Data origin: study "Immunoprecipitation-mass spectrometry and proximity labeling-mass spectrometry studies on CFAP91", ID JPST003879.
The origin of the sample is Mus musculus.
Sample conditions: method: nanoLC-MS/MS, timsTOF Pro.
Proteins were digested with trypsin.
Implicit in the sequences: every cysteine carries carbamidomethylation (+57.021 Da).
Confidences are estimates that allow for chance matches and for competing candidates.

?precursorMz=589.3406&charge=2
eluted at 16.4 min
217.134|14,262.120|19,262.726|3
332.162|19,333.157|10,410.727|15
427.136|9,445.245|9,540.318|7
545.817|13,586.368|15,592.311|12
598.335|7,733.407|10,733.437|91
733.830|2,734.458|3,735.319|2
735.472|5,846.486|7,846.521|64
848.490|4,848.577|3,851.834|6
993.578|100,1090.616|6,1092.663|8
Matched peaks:
586.368 y5
733.437 y6 +F
846.521 y7 +I
993.578 y8 +F
545.817 y9^2 +P
332.162 b3 +SPF
445.245 b4 +I
592.311 b5 +F
262.120 internal FN
333.157 internal FNA
Sequence: SPFIFNAIIR
Est. probability: 0.99
Elemental formula: C57H88N14O13
Calculated monoisotopic mass: 1176.6655 Da
Precursor mass error: +0.9 ppm
Protein match: 3 beta-hydroxysteroid dehydrogenase/Delta 5-->4-isomerase type 1 (Hsd3b1, P24815)
Residues: 195-204
Taxon: Mus musculus
Neutral mass: 1176.667 Da